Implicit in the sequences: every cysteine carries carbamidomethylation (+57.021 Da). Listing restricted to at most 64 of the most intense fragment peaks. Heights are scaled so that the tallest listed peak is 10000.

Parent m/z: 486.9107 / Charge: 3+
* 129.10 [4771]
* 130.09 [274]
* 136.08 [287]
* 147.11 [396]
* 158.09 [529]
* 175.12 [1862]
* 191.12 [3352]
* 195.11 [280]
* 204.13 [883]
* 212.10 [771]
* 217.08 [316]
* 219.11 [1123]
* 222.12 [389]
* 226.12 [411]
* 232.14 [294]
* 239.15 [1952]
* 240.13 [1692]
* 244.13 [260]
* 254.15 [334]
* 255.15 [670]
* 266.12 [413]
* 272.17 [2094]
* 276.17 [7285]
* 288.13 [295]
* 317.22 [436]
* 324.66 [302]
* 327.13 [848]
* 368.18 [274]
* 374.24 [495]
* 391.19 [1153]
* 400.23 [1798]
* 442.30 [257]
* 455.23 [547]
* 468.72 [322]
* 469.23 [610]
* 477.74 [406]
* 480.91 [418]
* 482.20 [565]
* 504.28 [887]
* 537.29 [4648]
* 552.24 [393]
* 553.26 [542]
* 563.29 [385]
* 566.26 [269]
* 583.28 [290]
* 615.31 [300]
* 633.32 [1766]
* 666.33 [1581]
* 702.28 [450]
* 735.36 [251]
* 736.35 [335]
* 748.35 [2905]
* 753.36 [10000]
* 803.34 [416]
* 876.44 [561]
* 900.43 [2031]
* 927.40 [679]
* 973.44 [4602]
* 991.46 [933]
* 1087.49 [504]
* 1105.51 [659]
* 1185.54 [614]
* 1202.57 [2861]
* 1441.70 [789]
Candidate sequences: {"QKPNDKDELDTR": "99%"}
Modified residues: none; Error: -0.5 ppm; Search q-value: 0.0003; Source protein: Midasin (Mdn1, A2ANY6)
Annotation: 158.09 -> y1-NH3; 175.12 -> y1; 212.10 -> int(PN); 217.08 -> int(DT); 226.12 -> b4-NH3++; 239.15 -> b2-H2O; 240.13 -> b2-NH3; 244.13 -> y4-NH3++; 276.17 -> y2; 327.13 -> int(PND); 391.19 -> y3; 455.23 -> int(KPND); 480.91 -> precursor-H2O+++; 504.28 -> y4; 553.26 -> y9++; 566.26 -> b5-NH3; 583.28 -> b5; 615.31 -> y5-H2O; 633.32 -> y5; 748.35 -> y6; 876.44 -> y7; 991.46 -> y8; 1087.49 -> y9-H2O; 1105.51 -> y9; 1185.54 -> y10-NH3; 1202.57 -> y10

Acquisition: Biological source: Mus musculus. The digesting enzyme was trypsin. Which instrument? Orbitrap Fusion Lumos. Peaks come from MaxQuant's processed lists, in which most multiply charged fragments are given as 1+.